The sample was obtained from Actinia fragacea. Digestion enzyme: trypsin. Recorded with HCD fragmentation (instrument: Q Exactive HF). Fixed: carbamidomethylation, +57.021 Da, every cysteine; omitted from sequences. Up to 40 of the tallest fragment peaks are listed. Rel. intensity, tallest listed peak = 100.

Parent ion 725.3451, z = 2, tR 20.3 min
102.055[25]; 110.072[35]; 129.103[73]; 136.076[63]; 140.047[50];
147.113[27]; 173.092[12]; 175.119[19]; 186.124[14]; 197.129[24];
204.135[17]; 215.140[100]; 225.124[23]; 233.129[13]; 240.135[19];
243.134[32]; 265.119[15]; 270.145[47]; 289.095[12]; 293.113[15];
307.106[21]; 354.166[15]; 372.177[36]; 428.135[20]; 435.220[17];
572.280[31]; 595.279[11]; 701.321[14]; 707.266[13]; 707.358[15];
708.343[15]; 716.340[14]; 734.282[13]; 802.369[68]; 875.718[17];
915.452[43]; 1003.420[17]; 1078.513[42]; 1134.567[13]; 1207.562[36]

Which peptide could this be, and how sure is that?
EIEYITEHSSNK [0.99]

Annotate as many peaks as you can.
102.055 a(1); 110.072 H immonium; 129.103 y(1)-H2O; 136.076 Y immonium; 147.113 y(1); 215.140 a(2); 225.124 b(2)-H2O; 243.134 b(2); 265.119 internal EY-CO; 293.113 internal EY; 354.166 b(3)-H2O; 372.177 b(3); 435.220 y(4); 572.280 y(5); 595.279 b(10)^2+; 701.321 y(6); 716.340 precursor-H2O^2+; 802.369 y(7); 915.452 y(8); 1078.513 y(9); 1207.562 y(10)

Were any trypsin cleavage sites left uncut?
Missed sites: 0.

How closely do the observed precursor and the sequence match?
Calculation gives m/z 725.3464, hence an error of -1.9 ppm.

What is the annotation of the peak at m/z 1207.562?
m/z 1207.562: y(10), the last 10 residues (EYITEHSSNK), charge 1+.

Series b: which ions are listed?
b2, b3 and b10.